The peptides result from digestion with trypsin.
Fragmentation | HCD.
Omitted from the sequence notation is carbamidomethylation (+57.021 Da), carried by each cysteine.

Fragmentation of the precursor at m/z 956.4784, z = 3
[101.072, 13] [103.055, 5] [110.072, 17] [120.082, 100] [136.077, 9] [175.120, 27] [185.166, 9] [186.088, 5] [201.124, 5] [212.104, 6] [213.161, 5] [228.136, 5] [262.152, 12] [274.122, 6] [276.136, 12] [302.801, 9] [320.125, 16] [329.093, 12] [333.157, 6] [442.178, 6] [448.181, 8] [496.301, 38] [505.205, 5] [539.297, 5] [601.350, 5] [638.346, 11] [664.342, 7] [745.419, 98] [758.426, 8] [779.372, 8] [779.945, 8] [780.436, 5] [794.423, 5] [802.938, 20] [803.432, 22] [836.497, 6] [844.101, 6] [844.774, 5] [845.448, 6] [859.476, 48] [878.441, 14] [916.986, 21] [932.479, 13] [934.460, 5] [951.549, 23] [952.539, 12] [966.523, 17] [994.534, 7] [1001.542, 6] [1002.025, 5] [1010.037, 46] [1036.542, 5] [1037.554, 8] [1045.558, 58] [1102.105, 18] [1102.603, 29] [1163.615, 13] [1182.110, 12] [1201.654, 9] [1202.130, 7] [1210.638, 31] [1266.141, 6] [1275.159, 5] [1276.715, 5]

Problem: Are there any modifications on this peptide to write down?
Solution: Yes, as follows: deamidation on N13.

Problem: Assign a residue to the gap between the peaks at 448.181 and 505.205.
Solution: Gap: 57.024 | Match: glycine (G) | Residue mass: 57.021

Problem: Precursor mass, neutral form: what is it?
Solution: Multiplying (m/z − 1.00728) by 3 gives a neutral mass of 2866.413 Da.

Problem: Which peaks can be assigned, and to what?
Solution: imm. Q at 101.072, imm. H at 110.072, imm. F at 120.082, y1 at 175.120, int. QG at 186.088, int. IN at 228.136, int. CL at 274.122, int. FQ at 276.136, b3 at 320.125, int. GFQ at 333.157, b4 at 448.181, y4 at 496.301, b5 at 505.205, y13^2+ at 745.419, y14-NH3^2+ at 794.423, y14^2+ at 802.938, y14^2+ iso1 at 803.432, y15^2+ at 859.476, y16^2+ at 916.986, y8 at 951.549, y17^2+ at 966.523, y18^2+ at 1010.037, y19-H2O^2+ at 1036.542, y19^2+ at 1045.558, y20^2+ at 1102.105, y20^2+ iso1 at 1102.603, y10 at 1163.615, y21^2+ at 1182.110, y22-NH3^2+ at 1202.130, y22^2+ at 1210.638, y23-NH3^2+ at 1266.141, y11 at 1276.715

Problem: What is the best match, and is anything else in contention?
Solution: DGFQGCLASVDLN[Deamidated]GRLPDLINDALHR
How sure: confident, 99%

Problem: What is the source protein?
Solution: Neurexin-3 (Nrxn3, Q6P9K9, Mus musculus), residues 1013 to 1038; number of other genes with the same peptide: 3.

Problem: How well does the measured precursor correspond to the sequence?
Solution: The computed m/z is 956.4750; the error is therefore +3.5 ppm.